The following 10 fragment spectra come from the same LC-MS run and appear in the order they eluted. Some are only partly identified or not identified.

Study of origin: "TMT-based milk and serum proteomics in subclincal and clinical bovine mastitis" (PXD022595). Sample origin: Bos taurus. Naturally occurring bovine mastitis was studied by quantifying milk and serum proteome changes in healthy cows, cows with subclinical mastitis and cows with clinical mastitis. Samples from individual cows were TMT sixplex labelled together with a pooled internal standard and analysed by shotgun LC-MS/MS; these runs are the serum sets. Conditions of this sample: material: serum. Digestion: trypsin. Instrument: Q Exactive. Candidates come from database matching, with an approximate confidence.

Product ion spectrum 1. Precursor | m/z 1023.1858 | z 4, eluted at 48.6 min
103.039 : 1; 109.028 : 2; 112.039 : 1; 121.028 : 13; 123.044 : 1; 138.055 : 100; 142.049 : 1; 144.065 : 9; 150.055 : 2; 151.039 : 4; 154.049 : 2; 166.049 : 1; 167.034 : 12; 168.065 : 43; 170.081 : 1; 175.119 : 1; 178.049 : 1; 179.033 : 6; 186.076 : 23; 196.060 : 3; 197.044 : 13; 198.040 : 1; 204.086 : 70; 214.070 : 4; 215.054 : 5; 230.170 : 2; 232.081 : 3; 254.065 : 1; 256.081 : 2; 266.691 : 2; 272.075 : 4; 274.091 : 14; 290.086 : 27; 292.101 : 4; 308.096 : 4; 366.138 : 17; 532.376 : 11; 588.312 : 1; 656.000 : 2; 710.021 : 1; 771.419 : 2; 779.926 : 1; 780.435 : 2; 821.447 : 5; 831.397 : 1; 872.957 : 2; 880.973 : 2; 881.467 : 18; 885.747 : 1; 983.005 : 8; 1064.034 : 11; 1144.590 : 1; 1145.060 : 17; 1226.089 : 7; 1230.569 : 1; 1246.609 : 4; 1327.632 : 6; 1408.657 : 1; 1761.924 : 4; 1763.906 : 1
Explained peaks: y(1) (175.119), y(2) (532.376), y(2)^2 (266.691), y(7) (1144.590), oxonium HexNAc fragment (138.055), oxonium HexNAc fragment (144.065), oxonium HexNAc-2H2O (168.065), oxonium HexNAc-H2O (186.076), oxonium HexNAc (204.086), oxonium NeuAc-H2O (274.091), oxonium NeuAc (292.101), oxonium HexHexNAc (366.138), Y0^2 (779.926), Y1^2 (881.467), Y2^2 (983.005), Y3^2 (1064.034), Y4^2 (1145.060), Y5^2 (1226.089), Y1 (1761.924), whole tag (230.170), Y0^2 M+1 (780.435)
Sequence: [+229.1629]-NATQHMDK[+229.1629]R plus an N-glycan near 2530 Da; its composition is open, taking the precursor as the M+1 isotope peak
Conf.: very likely
Next best: none

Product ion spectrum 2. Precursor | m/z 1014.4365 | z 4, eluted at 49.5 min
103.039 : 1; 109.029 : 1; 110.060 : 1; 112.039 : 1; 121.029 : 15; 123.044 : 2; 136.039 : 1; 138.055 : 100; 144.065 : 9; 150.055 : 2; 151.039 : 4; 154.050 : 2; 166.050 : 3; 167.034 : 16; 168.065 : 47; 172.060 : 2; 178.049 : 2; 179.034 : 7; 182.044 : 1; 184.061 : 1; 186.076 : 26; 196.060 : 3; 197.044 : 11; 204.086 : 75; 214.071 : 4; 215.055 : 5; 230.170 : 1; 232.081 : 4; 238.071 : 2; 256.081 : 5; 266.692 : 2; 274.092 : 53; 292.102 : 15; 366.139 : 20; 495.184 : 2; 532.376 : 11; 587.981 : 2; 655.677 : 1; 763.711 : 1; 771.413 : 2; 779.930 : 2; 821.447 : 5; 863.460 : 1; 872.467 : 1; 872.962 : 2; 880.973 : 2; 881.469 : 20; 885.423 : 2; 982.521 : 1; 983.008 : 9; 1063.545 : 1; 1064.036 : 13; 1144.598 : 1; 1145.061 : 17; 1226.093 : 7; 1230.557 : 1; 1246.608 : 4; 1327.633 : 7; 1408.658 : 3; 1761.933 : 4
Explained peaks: y(2) (532.376), y(2)^2 (266.692), y(7) (1144.598), oxonium HexNAc fragment (138.055), oxonium HexNAc fragment (144.065), oxonium HexNAc-2H2O (168.065), oxonium HexNAc-H2O (186.076), oxonium HexNAc (204.086), oxonium NeuAc-H2O (274.092), oxonium NeuAc (292.102), oxonium HexHexNAc (366.139), Y1^3 (587.981), Y2^3 (655.677), Y4^3 (763.711), Y0^2 (779.930), Y1^2 (881.469), Y2^2 (983.008), Y3^2 (1064.036), Y4^2 (1145.061), Y5^2 (1226.093), Y1 (1761.933), whole tag (230.170)
Sequence: [+229.1629]-N[+2495.8679]ATQHMDK[+229.1629]R
Conf.: very likely
Next best: none

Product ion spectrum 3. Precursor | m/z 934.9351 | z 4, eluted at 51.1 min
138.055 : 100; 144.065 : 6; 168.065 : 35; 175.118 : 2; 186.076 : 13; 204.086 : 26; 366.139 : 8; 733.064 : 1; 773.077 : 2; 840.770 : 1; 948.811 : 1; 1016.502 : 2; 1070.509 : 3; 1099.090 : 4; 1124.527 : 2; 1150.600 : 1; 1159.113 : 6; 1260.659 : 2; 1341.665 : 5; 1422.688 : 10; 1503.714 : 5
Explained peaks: no assignments
Sequence: unassigned

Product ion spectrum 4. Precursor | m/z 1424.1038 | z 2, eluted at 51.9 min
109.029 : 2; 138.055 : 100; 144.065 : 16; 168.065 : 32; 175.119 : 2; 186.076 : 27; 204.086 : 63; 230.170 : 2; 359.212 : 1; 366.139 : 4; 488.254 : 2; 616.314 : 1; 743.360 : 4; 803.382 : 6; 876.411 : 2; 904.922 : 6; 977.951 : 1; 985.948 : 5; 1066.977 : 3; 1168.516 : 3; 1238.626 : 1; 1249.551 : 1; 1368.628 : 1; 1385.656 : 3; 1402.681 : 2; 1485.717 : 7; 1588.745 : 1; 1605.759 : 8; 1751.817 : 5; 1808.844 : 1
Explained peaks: y(1) (175.119), b(1) (359.212), b(2) (488.254), b(3) (616.314), oxonium HexNAc fragment (138.055), oxonium HexNAc fragment (144.065), oxonium HexNAc-2H2O (168.065), oxonium HexNAc-H2O (186.076), oxonium HexNAc (204.086), oxonium HexHexNAc (366.139), Y1^2 (803.382), Y1+Fuc^2 (876.411), Y2^2 (904.922), Y2+Fuc^2 (977.951), Y3^2 (985.948), Y4^2 (1066.977), Y0 (1402.681), Y1 (1605.759), Y1+Fuc (1751.817), Y2 (1808.844), whole tag (230.170)
Sequence: [+229.1629]-EEQFN[+1444.5339]STYR
Conf.: very likely
Next best: none

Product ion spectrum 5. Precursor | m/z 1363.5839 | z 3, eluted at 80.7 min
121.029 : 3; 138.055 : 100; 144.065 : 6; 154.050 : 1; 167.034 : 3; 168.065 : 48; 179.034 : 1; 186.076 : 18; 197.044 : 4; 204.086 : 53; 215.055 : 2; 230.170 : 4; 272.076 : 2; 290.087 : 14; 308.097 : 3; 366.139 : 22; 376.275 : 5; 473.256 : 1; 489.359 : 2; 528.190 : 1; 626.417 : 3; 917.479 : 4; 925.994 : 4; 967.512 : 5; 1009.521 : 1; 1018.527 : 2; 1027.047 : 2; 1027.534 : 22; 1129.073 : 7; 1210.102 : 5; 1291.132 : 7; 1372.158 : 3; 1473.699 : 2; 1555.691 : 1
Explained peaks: y(1) (376.275), y(2) (489.359), y(3) (626.417), b(2) (473.256), oxonium HexNAc fragment (138.055), oxonium HexNAc fragment (144.065), oxonium HexNAc-2H2O (168.065), oxonium HexNAc-H2O (186.076), oxonium HexNAc (204.086), oxonium NeuGc-H2O (290.087), oxonium NeuGc (308.097), oxonium HexHexNAc (366.139), oxonium Hex2HexNAc (528.190), Y0^2 (925.994), Y1^2 (1027.534), Y2^2 (1129.073), Y3^2 (1210.102), Y4^2 (1291.132), Y5^2 (1372.158), whole tag (230.170)
Sequence: [+229.1629]-NENFN[+2236.7623]FTEHLK[+229.1629] selected as M+1
Conf.: very likely
Next best: none

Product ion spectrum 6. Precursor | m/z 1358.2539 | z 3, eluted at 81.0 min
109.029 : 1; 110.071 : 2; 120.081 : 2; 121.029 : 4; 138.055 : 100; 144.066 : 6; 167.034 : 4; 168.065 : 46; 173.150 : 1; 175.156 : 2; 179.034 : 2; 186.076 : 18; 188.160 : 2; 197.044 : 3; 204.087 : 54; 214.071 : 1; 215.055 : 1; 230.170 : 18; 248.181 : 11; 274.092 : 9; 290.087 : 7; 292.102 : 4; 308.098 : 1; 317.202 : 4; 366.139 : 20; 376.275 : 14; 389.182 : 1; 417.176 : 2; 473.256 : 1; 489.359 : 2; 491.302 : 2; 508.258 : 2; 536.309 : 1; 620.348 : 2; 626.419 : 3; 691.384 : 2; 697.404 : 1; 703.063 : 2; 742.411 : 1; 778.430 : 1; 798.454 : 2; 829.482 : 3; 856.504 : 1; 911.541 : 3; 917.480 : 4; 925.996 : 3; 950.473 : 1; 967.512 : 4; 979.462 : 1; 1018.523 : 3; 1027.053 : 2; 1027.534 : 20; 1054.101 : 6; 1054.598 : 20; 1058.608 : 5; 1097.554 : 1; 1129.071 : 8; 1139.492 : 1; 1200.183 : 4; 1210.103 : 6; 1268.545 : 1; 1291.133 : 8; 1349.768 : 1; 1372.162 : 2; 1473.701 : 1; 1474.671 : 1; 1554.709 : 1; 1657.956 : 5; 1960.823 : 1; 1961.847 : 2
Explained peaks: y(1) (376.275), y(2) (489.359), y(3) (626.419), y(5) (856.504), b(2) (473.256), oxonium HexNAc fragment (138.055), oxonium HexNAc fragment (144.066), oxonium HexNAc-2H2O (168.065), oxonium HexNAc-H2O (186.076), oxonium HexNAc (204.087), oxonium NeuAc-H2O (274.092), oxonium NeuGc-H2O (290.087), oxonium NeuAc (292.102), oxonium NeuGc (308.098), oxonium HexHexNAc (366.139), Y0^2 (925.996), Y1^2 (1027.534), Y2^2 (1129.071), Y3^2 (1210.103), Y4^2 (1291.133), Y5^2 (1372.162), Imm-H (110.071), Imm-F (120.081), whole tag (230.170)
Sequence: [+229.1629]-NENFN[+2220.7674]FTEHLK[+229.1629] selected as M+1
Conf.: very likely
Next best: none

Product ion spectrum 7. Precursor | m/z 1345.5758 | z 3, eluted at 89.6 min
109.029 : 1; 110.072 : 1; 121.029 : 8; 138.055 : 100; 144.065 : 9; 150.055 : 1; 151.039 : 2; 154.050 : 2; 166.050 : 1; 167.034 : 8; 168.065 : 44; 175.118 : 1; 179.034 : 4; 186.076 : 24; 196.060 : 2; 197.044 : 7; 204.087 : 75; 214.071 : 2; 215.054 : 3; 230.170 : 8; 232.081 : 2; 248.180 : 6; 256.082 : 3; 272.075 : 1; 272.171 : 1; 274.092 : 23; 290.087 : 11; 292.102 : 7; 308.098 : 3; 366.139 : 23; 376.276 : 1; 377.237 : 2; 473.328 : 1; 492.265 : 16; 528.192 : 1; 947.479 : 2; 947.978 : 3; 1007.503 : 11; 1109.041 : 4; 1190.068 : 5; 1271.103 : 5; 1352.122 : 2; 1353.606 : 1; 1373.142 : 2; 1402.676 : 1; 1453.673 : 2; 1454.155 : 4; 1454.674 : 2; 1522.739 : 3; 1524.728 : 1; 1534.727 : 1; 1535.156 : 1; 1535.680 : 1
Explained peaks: y(1) (175.118), y(2) (272.171), b(1) (377.237), b(2) (492.265), b(12)-17 (1522.739), oxonium HexNAc fragment (138.055), oxonium HexNAc fragment (144.065), oxonium HexNAc-2H2O (168.065), oxonium HexNAc-H2O (186.076), oxonium HexNAc (204.087), oxonium HexHexNAc (366.139), oxonium Hex2HexNAc (528.192), Y1^2 (1007.503), Y2^2 (1109.041), Y3^2 (1190.068), Y4^2 (1271.103), Y5^2 (1352.122), whole tag (230.170)
Sequence: [+229.1629]-FDPVTGEVNSTYPR, glycosylated (about 2223 Da of glycan, composition uncertain), taking the precursor as the M+1 isotope peak
Conf.: very likely
Next best: none

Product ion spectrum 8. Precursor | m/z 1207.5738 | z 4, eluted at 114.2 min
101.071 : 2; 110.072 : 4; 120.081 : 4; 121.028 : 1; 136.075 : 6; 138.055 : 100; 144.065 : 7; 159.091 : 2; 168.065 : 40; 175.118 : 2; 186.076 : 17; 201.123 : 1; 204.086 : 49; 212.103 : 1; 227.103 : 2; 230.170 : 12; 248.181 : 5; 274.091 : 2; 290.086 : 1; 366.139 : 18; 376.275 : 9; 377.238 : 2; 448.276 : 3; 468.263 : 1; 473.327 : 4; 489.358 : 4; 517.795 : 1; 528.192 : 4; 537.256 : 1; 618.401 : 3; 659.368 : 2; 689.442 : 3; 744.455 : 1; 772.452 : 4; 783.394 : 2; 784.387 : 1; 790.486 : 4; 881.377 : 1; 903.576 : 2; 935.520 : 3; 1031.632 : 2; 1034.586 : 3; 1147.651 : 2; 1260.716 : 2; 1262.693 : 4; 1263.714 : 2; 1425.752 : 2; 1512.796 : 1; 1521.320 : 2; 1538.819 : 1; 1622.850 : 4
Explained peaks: y(1) (376.275), y(2) (489.358), y(3) (618.401), y(4) (689.442), y(5) (790.486), y(6) (903.576), y(7) (1031.632), y(9) (1260.716), b(1) (377.238), b(2) (448.276), b(4) (659.368), b(5) (772.452), b(6) (935.520), b(7) (1034.586), b(8) (1147.651), b(9) (1262.693), b(10) (1425.752), b(11) (1538.819), a(5) (744.455), oxonium HexNAc fragment (138.055), oxonium HexNAc fragment (144.065), oxonium HexNAc-2H2O (168.065), oxonium HexNAc-H2O (186.076), oxonium HexNAc (204.086), oxonium HexHexNAc (366.139), oxonium Hex2HexNAc (528.192), Y0^2 (1521.320), Y1^2 (1622.850), int(PN) (212.103), Imm-Q (101.071), Imm-F (120.081), Imm-Y (136.075), whole tag (230.170)
Sequence: [+229.1629]-FAPNIYVLDYLN[+1784.6344]ETQQLTAELK[+229.1629] selected as M+1
Conf.: very likely
Next best: none

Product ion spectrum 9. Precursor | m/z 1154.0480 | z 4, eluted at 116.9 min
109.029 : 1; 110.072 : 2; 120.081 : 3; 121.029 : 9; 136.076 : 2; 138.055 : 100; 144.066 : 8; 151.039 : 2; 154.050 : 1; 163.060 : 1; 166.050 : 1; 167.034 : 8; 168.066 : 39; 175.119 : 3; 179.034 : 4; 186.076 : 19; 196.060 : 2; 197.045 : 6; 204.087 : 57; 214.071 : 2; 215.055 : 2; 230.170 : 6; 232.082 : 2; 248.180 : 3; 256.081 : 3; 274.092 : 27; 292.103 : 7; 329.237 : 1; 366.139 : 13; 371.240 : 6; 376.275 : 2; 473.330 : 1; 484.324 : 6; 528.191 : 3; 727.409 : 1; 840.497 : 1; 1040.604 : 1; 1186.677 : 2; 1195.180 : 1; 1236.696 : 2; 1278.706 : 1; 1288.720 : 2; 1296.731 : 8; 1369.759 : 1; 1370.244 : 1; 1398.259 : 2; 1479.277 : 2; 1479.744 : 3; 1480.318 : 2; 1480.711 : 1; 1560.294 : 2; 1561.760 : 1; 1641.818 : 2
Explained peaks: y(1) (175.119), y(3) (371.240), y(4) (484.324), y(6) (727.409), y(7) (840.497), y(9) (1040.604), y(11) (1288.720), b(1) (329.237), oxonium HexNAc fragment (138.055), oxonium HexNAc fragment (144.066), oxonium HexNAc-2H2O (168.066), oxonium HexNAc-H2O (186.076), oxonium HexNAc (204.087), oxonium NeuAc-H2O (274.092), oxonium NeuAc (292.103), oxonium HexHexNAc (366.139), oxonium Hex2HexNAc (528.191), Y0^2 (1195.180), Y1^2 (1296.731), Y1+Fuc^2 (1369.759), Y2^2 (1398.259), Y3^2 (1479.277), Y4^2 (1560.294), Imm-F (120.081), whole tag (230.170)
Sequence: [+229.1629]-VTN[+2221.7878]ETLTLTFTVLQDIPVR selected as M+2
Conf.: very likely
Next best: none

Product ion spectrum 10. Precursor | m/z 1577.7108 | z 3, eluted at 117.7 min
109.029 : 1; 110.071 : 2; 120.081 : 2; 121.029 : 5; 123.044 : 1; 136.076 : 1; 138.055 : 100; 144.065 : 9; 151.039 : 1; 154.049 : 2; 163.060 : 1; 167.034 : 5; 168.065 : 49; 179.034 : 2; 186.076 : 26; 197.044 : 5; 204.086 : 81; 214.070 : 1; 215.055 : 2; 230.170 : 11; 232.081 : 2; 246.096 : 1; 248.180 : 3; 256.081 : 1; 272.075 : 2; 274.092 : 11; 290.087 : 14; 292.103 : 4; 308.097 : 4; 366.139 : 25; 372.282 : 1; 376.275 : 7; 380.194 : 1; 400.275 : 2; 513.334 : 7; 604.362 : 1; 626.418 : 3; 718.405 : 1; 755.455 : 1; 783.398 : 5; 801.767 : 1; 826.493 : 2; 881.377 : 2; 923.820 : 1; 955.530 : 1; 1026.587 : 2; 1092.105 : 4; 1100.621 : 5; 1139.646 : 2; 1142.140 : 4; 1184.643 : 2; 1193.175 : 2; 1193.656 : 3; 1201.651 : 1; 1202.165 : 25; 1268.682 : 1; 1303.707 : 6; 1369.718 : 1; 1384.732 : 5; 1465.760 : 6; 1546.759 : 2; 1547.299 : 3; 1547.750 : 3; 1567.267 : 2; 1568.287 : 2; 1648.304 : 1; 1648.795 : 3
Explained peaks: y(1) (376.275), y(2) (513.334), y(3) (626.418), y(4) (755.455), y(5) (826.493), y(6) (955.530), y(7) (1026.587), y(8) (1139.646), y(9) (1268.682), b(2) (400.275), b(4) (604.362), b(5) (718.405), a(2) (372.282), oxonium HexNAc fragment (138.055), oxonium HexNAc fragment (144.065), oxonium HexNAc-2H2O (168.065), oxonium HexNAc-H2O (186.076), oxonium HexNAc (204.086), oxonium NeuAc-H2O (274.092), oxonium NeuAc (292.103), oxonium HexHexNAc (366.139), Y1^3 (801.767), Y0^2 (1100.621), Y1^2 (1202.165), Y2^2 (1303.707), Y3^2 (1384.732), Y4^2 (1465.760), Y5^2 (1546.759), int(EIH) (380.194), Imm-H (110.071), Imm-F (120.081), whole tag (230.170)
Sequence: [+229.1629]-GLGFNLTELAEAEIHK[+229.1629] with an N-glycan of about 2530 Da, composition not settled, taking the precursor as the M+1 isotope peak
Conf.: very likely
Next best: none